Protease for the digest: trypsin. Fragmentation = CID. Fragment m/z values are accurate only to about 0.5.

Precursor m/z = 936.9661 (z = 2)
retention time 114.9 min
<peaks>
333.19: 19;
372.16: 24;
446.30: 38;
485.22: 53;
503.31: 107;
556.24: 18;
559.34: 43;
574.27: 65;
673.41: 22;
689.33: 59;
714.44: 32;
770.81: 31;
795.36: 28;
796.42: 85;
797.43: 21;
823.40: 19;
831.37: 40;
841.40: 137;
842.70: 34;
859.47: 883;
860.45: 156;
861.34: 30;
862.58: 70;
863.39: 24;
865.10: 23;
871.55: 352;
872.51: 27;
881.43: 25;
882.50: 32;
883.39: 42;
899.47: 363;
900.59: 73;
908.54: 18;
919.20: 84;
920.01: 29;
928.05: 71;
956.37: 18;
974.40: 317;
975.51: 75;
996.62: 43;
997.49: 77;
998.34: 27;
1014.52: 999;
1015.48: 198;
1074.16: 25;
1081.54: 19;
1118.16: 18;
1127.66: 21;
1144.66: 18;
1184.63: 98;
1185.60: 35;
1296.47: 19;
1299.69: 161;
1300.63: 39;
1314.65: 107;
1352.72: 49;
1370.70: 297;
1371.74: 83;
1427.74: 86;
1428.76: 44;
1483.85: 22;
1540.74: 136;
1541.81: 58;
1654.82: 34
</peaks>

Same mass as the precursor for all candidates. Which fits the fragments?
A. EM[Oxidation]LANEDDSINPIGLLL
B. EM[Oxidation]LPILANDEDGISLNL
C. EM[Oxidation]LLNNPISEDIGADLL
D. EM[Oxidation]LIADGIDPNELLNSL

D fits best.

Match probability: 99%
Peak labels: {"y3": 333.19, "y4": 446.30, "y5": 559.34, "y8": 899.47, "y9": 1014.52, "y10": 1127.66, "y11": 1184.63, "y12": 1299.69, "y13": 1370.70, "y14": 1483.85, "b4": 503.31, "b5": 574.27, "b6": 689.33, "b8": 859.47, "b9": 974.40, "b11": 1185.60, "b12": 1314.65, "b13": 1427.74, "b14": 1540.74, "b15": 1654.82, "y8-H2O": 881.43, "y8-NH3": 882.50, "y9-H2O": 996.62, "y9-NH3": 997.49, "y13-H2O": 1352.72, "b3-H2O": 372.16, "b4-H2O": 485.22, "b5-H2O": 556.24, "b8-H2O": 841.40, "b9-H2O": 956.37, "a8": 831.37, "parent-H2O 2+": 928.05, "b8 M+1": 860.45, "y8 M+1": 900.59, "b9 M+1": 975.51, "y9-NH3 M+1": 998.34, "y9 M+1": 1015.48, "y12 M+1": 1300.63, "y13 M+1": 1371.74, "b13 M+1": 1428.76, "b14 M+1": 1541.81}